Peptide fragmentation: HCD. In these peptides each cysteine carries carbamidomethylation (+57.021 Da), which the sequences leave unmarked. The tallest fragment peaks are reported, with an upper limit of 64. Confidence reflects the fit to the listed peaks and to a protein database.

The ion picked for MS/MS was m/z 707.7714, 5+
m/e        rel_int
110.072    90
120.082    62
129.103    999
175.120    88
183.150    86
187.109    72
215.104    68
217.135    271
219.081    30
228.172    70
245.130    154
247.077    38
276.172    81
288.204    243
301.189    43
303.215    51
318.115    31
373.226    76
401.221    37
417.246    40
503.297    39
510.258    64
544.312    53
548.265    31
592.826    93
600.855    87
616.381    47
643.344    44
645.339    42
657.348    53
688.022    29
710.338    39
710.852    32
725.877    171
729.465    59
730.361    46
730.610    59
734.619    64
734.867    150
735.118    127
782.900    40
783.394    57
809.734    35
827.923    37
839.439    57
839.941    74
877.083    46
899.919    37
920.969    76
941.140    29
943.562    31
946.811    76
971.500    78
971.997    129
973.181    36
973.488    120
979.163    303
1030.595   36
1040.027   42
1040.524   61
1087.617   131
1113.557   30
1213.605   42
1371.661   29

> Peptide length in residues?
The peptide is 30 residues long.

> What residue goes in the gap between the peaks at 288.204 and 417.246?
The match is glutamate (E): gap 129.042, residue mass 129.043.

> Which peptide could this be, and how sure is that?
VKPFKPPLSDAEFHTYLNHEGQLSRPEELR
Estimated confidence: confident, 99%
Next best: nothing close

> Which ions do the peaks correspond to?
mz,ion
175.120,y1
288.204,y2
417.246,y3
643.344,y5
592.826,y10++
657.348,y11++
725.877,y12++
782.900,y13++
839.439,y14++
920.969,y15++
971.500,y16++
1040.027,y17++
1113.557,y18++
1213.605,y20++
946.811,y24+++
979.163,y25+++
228.172,b2
373.226,KPF internal
510.258,PPLSD internal
110.072,H immonium
120.082,F immonium
839.941,y14++ M+1
971.997,y16++ M+1
1040.524,y17++ M+1